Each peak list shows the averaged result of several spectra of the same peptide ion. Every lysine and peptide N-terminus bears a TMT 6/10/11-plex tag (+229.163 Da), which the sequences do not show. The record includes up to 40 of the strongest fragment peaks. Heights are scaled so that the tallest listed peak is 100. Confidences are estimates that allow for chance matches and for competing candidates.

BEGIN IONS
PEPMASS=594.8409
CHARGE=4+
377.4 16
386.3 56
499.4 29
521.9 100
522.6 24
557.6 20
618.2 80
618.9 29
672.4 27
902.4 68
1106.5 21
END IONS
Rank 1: DDPDFTWEVVKPLK
Reliability: 90%
Could also be: none
Molecular formula: C103[13C]12H177N20[15N]3O30
Bond coverage: 5 of 13
Residues the ladder does not order: D1-P3, F5-W7, V10-K14
Annotated peaks: y5²⁺ 521.9, b8²⁺ 618.2, b6-H2O 902.4, b4 672.4, b7 1106.5, b3 557.6

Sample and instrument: Sample organism: Zea mays. Fragmentation by CID. Fragments were measured at unit resolution, so match them within 0.5 m/z.